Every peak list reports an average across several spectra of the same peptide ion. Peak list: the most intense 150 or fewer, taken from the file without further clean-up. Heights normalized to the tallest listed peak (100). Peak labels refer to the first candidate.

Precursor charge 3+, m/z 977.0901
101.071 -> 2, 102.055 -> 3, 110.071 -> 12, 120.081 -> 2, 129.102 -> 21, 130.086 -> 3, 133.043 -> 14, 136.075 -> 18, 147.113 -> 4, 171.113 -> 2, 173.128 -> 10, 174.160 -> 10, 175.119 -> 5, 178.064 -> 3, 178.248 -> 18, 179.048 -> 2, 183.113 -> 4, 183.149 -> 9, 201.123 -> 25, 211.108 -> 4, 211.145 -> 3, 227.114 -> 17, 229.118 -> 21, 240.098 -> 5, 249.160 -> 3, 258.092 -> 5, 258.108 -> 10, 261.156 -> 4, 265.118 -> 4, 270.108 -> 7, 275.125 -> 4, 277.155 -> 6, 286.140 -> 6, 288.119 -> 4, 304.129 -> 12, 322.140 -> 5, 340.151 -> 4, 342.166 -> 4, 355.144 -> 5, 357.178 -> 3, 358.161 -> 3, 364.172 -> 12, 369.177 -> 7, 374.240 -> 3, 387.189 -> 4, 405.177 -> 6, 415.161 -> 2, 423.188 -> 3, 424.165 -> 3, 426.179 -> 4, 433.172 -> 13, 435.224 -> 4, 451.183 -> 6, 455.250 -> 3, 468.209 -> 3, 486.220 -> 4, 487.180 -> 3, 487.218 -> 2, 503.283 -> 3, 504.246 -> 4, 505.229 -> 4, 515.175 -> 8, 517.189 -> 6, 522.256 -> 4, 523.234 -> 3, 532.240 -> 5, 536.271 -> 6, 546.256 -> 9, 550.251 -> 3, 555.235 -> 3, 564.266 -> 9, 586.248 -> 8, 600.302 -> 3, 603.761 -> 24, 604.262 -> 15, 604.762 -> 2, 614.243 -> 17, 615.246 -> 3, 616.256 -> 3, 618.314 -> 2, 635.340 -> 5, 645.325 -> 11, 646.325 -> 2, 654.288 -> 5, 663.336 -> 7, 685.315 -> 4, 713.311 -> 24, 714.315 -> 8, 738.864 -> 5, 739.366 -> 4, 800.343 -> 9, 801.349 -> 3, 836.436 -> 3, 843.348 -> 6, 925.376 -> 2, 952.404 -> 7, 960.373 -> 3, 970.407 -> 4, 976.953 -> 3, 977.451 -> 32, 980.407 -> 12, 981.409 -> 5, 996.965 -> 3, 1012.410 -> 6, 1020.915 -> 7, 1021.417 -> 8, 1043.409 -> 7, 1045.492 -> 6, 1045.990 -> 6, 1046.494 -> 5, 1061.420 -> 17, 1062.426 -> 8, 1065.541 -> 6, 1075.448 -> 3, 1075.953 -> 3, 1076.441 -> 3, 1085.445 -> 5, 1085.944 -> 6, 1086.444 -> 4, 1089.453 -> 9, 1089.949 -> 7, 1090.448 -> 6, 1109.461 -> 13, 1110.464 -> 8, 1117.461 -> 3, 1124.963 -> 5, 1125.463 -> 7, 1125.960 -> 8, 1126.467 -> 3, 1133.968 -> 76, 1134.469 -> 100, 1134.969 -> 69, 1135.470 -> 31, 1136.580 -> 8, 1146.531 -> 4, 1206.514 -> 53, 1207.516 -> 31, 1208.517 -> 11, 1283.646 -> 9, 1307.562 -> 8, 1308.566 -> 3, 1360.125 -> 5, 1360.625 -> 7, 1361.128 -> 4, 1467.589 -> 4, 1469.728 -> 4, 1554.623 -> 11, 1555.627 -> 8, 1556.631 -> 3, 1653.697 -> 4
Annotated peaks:
  101.071 imm Q
  102.055 imm E
  110.071 imm H
  133.043 imm C(cam)
  136.075 imm Y
  183.149 internal LP-CO
  201.123 a2
  211.108 b2-H2O
  211.145 internal LP
  227.114 y2
  229.118 b2
  249.160 internal YL-CO
  258.092 internal PC[+57.0215]
  265.118 internal TY
  270.108 internal EGT-H2O
  275.125 internal HH
  277.155 internal YL
  286.140 b3
  288.119 internal EGT
  304.129 internal GTY-H2O
  322.140 internal GTY
  355.144 internal PPC[+57.0215]
  364.172 y3
  369.177 b4-H2O
  387.189 b4
  435.224 internal GTYL
  451.183 internal EGTY
  515.175 internal PPC[+57.0215]C[+57.0215]
  517.189 internal PC[+57.0215]C[+57.0215]V
  522.256 a5
  532.240 b5-H2O
  550.251 b5
  555.235 y9++
  603.761 y10++
  604.262 y10++ isotope
  604.762 y10++ 2nd isotope
  614.243 internal PPC[+57.0215]C[+57.0215]V
  615.246 internal PPC[+57.0215]C[+57.0215]V isotope
  616.256 internal PC[+57.0215]C[+57.0215]VV
  635.340 a6
  645.325 b6-H2O
  646.325 b6-H2O isotope
  654.288 y11++
  663.336 b6
  713.311 internal PPC[+57.0215]C[+57.0215]VV
  714.315 internal PPC[+57.0215]C[+57.0215]VV isotope
  925.376 y7
  1012.410 y8
  1076.441 y18-H2O++
  1085.445 y18++
  1085.944 y18++ isotope
  1086.444 y18++ 2nd isotope
  1109.461 y9
  1110.464 y9 isotope
  1124.963 y19-H2O++
  1125.463 y19-H2O++ isotope
  1125.960 y19-H2O++ 2nd isotope
  1126.467 y19-H2O++ 3rd isotope
  1133.968 y19++
  1134.469 y19++ isotope
  1134.969 y19++ 2nd isotope
  1135.470 y19++ 3rd isotope
  1206.514 y10
  1207.516 y10 isotope
  1208.517 y10 2nd isotope
  1307.562 y11
  1308.566 y11 isotope
  1467.589 y12
  1554.623 y13
  1555.627 y13 isotope
  1556.631 y13 2nd isotope
  1653.697 y14
Candidate: VEGTYLPPC[+57.0215]C[+57.0215]VVSC[+57.0215]TPPSC[+57.0215]C[+57.0215]QLHHA
Probability: 0.99
Lower-ranked matches: nothing close
Modifications: carbamidomethylation on C9, carbamidomethylation on C10, carbamidomethylation on C14, carbamidomethylation on C19 and carbamidomethylation on C20
Elemental formula: C122H189N35O39S5
Matched intensity: 65%
Bonds covered: 16 of 24
Organism: Homo sapiens

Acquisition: Species sampled: Homo sapiens. The fragmentation method was HCD.